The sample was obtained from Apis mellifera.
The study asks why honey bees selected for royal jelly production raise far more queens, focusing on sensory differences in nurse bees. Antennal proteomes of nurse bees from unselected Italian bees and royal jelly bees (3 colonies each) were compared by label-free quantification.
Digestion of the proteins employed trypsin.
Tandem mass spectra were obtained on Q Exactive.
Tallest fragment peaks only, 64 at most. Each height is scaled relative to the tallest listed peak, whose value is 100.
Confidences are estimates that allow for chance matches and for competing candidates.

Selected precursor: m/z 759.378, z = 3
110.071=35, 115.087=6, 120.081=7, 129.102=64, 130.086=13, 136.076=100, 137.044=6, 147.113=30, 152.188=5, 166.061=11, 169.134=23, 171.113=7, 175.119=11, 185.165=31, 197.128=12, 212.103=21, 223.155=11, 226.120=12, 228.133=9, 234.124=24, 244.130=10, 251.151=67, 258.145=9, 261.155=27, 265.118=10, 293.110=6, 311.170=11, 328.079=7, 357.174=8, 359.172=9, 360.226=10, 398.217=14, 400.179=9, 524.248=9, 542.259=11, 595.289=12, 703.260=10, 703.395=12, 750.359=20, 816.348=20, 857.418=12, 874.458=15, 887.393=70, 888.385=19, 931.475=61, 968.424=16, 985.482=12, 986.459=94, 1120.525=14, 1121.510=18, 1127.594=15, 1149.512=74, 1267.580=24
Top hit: YETGDHLAVYPVNNTELVNK (99%)
Modified residues: none; Elemental formula: C101H154N26O34; Calculated mass: 2275.1121 Da; Share of listed intensity explained: 68%; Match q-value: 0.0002; Order taken from the database: Y1-E2, T3-H6, P11-V12, T15-L17
Annotated peaks: 136.076 immonium Y | 986.459 b9 | 1149.512 b10 | 887.393 b8 | 251.151 internal HL | 129.102 y1-H2O | 931.475 y8 | 110.071 immonium H | 147.113 y1 | 261.155 y2 | 169.134 internal PV-CO | 816.348 b7 | 1127.594 y10 | 130.086 y1-NH3 | 703.395 y6 | 197.128 internal PV | 223.155 internal HL-CO | 311.170 internal PVN | 360.226 y3 | 265.118 a2 | 703.260 b6 | 244.130 y2-NH3 | 171.113 internal AV | 293.110 b2